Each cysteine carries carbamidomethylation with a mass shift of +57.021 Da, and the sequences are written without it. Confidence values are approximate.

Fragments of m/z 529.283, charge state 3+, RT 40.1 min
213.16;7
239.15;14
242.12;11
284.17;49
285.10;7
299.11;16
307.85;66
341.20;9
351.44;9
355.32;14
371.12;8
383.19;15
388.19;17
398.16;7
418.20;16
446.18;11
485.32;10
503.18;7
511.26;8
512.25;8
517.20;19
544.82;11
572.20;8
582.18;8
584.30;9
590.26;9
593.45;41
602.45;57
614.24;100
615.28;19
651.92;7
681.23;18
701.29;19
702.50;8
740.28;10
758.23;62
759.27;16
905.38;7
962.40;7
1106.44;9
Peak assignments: {"388.19": "y3+ +NVR", "517.20": "y4+ +E", "614.24": "y5+ +P", "307.85": "y5++", "701.29": "y6+ +S", "758.23": "y7+ +G", "905.38": "y8+ +F", "962.40": "y9+ +G", "1106.44": "y11+ +GS", "602.45": "y12++ +P", "651.92": "y13++ +V", "284.17": "b3+ +VAI", "383.19": "b4+ +V", "681.23": "b8+", "341.20": "b8++", "371.12": "y3-NH3+", "740.28": "y7-H2O+", "544.82": "y11-H2O++", "593.45": "y12-H2O++", "615.28": "y5+ 13C", "759.27": "y7+ 13C"}
Best candidate: VAIVPGSGFGSPENVR [99%]
Modified residues: none; Theoretical neutral mass: 1584.8260 Da; Bonds covered: 10 of 15; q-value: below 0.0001; Order taken from the database: V1-I3, G6-S7, N14-R16

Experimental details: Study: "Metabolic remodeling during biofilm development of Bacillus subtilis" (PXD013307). The sample was sourced from Bacillus subtilis subsp. subtilis NCIB 3610 = ATCC 6051 = DSM 10. The sample: strain: NCIB 3610; material: pellicle biofilm cells; time: 32 h. The protease used was trypsin. Fragmentation type: HCD. Fragment m/z values are accurate only to about 0.5.